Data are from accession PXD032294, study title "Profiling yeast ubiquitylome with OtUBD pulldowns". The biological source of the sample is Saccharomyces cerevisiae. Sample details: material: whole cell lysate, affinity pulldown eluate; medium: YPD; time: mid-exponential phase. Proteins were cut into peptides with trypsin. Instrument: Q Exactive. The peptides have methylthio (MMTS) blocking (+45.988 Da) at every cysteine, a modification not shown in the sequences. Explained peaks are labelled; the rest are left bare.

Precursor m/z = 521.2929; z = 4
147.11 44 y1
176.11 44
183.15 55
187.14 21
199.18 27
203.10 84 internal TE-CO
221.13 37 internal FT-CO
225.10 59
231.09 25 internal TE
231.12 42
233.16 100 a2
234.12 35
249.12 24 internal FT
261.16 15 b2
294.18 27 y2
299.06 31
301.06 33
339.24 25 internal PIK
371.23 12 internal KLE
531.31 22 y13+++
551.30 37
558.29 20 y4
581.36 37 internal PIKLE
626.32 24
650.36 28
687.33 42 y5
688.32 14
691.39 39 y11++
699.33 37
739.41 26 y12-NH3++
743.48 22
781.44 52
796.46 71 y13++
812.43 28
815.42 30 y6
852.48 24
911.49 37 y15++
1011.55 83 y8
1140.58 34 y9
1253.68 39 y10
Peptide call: LFTEPIKLEPVKEYTFK
Reliability: 0.99
Other candidates: none found
Elemental formula: C101H156N20O27 | Calculated mass: 2081.1449 Da | Precursor mass error: -1.1 ppm | Share of listed intensity explained: 59% | Bonds covered: 11 of 16 | Protein match: Nucleoporin POM152 (POM152, P39685) | Position in protein: 698-714